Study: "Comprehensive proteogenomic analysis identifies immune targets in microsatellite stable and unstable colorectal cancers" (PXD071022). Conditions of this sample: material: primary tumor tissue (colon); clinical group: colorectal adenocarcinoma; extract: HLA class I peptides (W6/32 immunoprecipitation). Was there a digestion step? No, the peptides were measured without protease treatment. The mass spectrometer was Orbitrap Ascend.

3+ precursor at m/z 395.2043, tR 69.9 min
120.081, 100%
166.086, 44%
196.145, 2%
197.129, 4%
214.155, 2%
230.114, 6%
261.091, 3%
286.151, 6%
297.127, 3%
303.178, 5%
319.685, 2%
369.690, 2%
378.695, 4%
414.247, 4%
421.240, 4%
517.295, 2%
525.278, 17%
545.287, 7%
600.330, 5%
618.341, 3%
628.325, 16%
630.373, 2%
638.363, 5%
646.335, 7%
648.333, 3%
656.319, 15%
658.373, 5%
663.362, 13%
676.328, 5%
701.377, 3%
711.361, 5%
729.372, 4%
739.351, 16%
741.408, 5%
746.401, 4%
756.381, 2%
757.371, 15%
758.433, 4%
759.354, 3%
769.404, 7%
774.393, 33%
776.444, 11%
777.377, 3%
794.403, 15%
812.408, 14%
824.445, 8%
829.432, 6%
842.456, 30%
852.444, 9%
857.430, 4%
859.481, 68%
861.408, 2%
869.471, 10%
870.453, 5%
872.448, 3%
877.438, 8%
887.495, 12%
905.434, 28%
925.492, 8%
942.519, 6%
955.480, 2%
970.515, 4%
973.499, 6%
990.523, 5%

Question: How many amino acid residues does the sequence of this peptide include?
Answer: Length: 9 residues.

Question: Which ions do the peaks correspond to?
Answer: y1 +F (166.086), y2 +M (297.127), b2 +RE (286.151), b3 +K (414.247), b4 +M (545.287), b5 +T (646.335), b6 +Q (774.393), b5-H2O (628.325), b6-H2O (756.381), b6-NH3 (757.371), b6-H2O++ (378.695), b7-H2O (869.471), b7-NH3 (870.453), a4 (517.295), a5 (618.341), a6 (746.401), imm. F (120.081)

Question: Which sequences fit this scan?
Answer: REKMTQIMF
Chance of being right: 0.99

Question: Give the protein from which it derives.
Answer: Actin, cytoplasmic 2 (ACTG1, P63261), residues 116 to 124; the same sequence is also encoded elsewhere (other genes: 11).

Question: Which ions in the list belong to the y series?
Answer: y1 and y2.

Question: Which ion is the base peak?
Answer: m/z 120.081: imm. F, the immonium ion of phenylalanine.